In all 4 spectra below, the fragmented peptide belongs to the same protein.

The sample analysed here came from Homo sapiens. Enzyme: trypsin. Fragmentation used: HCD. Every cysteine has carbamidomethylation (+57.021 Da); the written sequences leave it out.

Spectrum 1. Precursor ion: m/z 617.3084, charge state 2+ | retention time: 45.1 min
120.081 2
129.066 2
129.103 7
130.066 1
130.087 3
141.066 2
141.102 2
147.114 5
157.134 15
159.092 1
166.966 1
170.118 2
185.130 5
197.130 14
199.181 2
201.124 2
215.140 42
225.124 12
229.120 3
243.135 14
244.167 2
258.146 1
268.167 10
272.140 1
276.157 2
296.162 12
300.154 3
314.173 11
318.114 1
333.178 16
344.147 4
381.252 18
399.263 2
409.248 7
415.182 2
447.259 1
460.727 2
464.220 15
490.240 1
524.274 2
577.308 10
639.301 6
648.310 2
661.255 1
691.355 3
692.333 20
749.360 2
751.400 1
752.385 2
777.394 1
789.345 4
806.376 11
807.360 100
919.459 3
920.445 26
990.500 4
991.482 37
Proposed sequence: ELAIDN(deam)IMGEK
Assignment confidence: 0.99
Lower-ranked matches: none
Peak identities:
m/z 129.103: y1-H2O
m/z 130.087: y1-NH3
m/z 147.114: y1
m/z 157.134: LA-CO internal
m/z 185.130: LA internal
m/z 201.124: ID-CO internal
m/z 215.140: a2
m/z 225.124: b2-H2O
m/z 229.120: ID internal
m/z 243.135: b2
m/z 258.146: y2-H2O
m/z 276.157: y2
m/z 296.162: b3-H2O
m/z 314.173: b3
m/z 318.114: MGE internal
m/z 333.178: y3
m/z 344.147: IDN(deam) internal
m/z 409.248: b4-H2O
m/z 415.182: AIDN(deam) internal
m/z 460.727: y8++
m/z 464.220: y4
m/z 524.274: b5-H2O
m/z 577.308: y5
m/z 639.301: b6-H2O
m/z 692.333: y6
m/z 752.385: b7-H2O
m/z 789.345: y7-H2O
m/z 807.360: y7
m/z 920.445: y8
m/z 991.482: y9

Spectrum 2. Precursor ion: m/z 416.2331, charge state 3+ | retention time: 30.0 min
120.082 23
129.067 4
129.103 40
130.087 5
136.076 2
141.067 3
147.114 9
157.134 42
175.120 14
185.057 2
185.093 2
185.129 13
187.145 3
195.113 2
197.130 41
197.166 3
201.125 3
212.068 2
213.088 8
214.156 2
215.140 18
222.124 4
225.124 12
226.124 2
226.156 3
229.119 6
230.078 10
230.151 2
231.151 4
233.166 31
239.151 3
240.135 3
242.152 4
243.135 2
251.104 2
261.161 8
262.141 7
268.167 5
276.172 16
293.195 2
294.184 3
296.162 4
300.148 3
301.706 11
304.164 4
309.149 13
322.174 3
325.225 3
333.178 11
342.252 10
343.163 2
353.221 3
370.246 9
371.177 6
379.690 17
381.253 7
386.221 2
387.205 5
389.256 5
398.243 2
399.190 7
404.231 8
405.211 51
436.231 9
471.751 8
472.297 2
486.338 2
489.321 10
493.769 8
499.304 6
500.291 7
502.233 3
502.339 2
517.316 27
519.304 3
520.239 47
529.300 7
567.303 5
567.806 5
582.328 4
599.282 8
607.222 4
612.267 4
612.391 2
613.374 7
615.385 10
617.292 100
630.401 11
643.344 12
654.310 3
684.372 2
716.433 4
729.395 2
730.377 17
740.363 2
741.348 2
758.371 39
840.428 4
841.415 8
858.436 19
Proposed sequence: LFKQLPDTER
Assignment confidence: 0.99
Lower-ranked matches: none
Peak identities:
m/z 120.082: immonium F
m/z 175.120: y1
m/z 185.093: PD-CO internal
m/z 213.088: PD internal
m/z 214.156: QL-CO internal
m/z 233.166: a2
m/z 242.152: QL internal
m/z 261.161: b2
m/z 276.172: FK internal
m/z 300.148: y5-H2O++
m/z 304.164: y2
m/z 309.149: y5++
m/z 370.246: KQL internal
m/z 387.205: y3-H2O
m/z 389.256: b3
m/z 404.231: FKQ internal
m/z 405.211: y3
m/z 489.321: a4
m/z 493.769: y8++
m/z 499.304: b4-H2O
m/z 500.291: b4-NH3
m/z 502.233: y4-H2O
m/z 517.316: b4
m/z 520.239: y4
m/z 567.303: y9++
m/z 567.806: y9++ iso1
m/z 599.282: y5-H2O
m/z 612.391: b5-H2O
m/z 613.374: b5-NH3
m/z 617.292: y5
m/z 630.401: b5
m/z 730.377: y6
m/z 840.428: y7-H2O
m/z 841.415: y7-NH3
m/z 858.436: y7

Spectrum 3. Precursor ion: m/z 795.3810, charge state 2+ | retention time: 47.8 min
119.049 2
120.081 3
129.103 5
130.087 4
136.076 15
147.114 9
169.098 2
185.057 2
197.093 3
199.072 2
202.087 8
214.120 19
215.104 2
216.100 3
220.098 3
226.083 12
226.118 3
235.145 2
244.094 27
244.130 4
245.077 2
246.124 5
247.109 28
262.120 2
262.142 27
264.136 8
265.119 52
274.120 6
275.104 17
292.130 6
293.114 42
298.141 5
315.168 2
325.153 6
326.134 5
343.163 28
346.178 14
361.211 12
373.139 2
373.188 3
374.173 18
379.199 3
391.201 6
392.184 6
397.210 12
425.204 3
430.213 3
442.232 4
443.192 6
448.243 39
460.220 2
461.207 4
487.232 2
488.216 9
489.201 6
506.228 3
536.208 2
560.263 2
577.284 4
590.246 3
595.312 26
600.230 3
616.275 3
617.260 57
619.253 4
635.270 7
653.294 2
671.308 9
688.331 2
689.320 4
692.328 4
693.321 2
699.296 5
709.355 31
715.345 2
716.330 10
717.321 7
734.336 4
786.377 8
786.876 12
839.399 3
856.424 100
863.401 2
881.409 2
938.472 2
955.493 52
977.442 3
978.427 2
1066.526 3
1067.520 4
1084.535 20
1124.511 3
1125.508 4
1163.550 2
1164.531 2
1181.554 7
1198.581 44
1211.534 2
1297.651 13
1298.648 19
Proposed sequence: Q(deam)YVNEVFNFSVDK
Assignment confidence: 0.98
Lower-ranked matches: none
Peak identities:
m/z 120.081: immonium F
m/z 129.103: y1-H2O
m/z 130.087: y1-NH3
m/z 136.076: immonium Y
m/z 147.114: y1
m/z 214.120: VN internal
m/z 215.104: VD internal
m/z 216.100: NE-CO internal
m/z 226.083: NE-H2O internal
m/z 244.094: NE internal
m/z 244.130: y2-H2O
m/z 262.120: FN internal
m/z 262.142: y2
m/z 265.119: a2
m/z 275.104: b2-H2O
m/z 293.114: b2
m/z 325.153: VNE-H2O internal
m/z 343.163: VNE internal
m/z 346.178: y6-H2O++
m/z 361.211: y3
m/z 374.173: b3-H2O
m/z 392.184: b3
m/z 442.232: VNEV internal
m/z 448.243: y4
m/z 488.216: b4-H2O
m/z 489.201: b4-NH3
m/z 506.228: b4
m/z 595.312: y5
m/z 617.260: b5-H2O
m/z 635.270: b5
m/z 692.328: y6-NH3
m/z 709.355: y6
m/z 716.330: b6-H2O
m/z 734.336: b6
m/z 786.377: p-H2O++
m/z 786.876: p-NH3++
m/z 839.399: y7-NH3
m/z 856.424: y7
m/z 863.401: b7-H2O
m/z 881.409: b7
m/z 938.472: y8-NH3
m/z 955.493: y8
m/z 977.442: b8-H2O
m/z 978.427: b8-NH3
m/z 1066.526: y9-H2O
m/z 1067.520: y9-NH3
m/z 1084.535: y9
m/z 1124.511: b9-H2O
m/z 1181.554: y10-NH3
m/z 1198.581: y10
m/z 1211.534: b10-H2O
m/z 1297.651: y11
m/z 1298.648: y11 iso1

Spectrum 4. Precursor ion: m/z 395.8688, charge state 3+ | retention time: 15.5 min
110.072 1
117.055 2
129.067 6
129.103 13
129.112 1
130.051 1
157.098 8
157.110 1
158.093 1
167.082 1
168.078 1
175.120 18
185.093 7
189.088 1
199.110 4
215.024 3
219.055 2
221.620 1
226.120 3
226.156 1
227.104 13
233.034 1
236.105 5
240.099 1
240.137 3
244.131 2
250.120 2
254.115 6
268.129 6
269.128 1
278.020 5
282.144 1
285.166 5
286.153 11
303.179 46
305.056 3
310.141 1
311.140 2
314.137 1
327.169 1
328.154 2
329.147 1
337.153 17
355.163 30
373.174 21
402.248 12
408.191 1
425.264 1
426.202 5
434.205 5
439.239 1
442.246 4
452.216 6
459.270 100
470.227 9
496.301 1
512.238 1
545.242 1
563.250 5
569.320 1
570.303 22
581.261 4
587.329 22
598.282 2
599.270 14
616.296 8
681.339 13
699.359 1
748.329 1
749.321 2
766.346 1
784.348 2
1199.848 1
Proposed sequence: SPSTPEQGVQR
Assignment confidence: 0.98
Lower-ranked matches: none
Peak identities:
m/z 157.098: a2
m/z 157.110: y1-H2O
m/z 158.093: y1-NH3
m/z 167.082: b2-H2O
m/z 175.120: y1
m/z 185.093: b2
m/z 189.088: ST internal
m/z 199.110: TP internal
m/z 227.104: PE internal
m/z 244.131: a3
m/z 254.115: b3-H2O
m/z 285.166: y2-H2O
m/z 286.153: y2-NH3
m/z 303.179: y2
m/z 310.141: TPE-H2O internal
m/z 328.154: TPE internal
m/z 355.163: b4-H2O
m/z 373.174: b4
m/z 402.248: y3
m/z 442.246: y4-NH3
m/z 452.216: b5-H2O
m/z 459.270: y4
m/z 470.227: b5
m/z 512.238: PSTPE internal
m/z 570.303: y5-NH3
m/z 581.261: b6-H2O
m/z 587.329: y5
m/z 599.270: b6
m/z 766.346: b8-H2O
m/z 784.348: b8

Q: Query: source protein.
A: Protein Aster-B (GRAMD1B, Q3KR37).

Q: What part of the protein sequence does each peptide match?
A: SPSTPEQGVQR (53-63), LFKQLPDTER (101-110), ELAIDNIMGEK (318-328), QYVNEVFNFSVDK (375-387).

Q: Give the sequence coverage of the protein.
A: Coverage by residue: 45 of 738 (6%).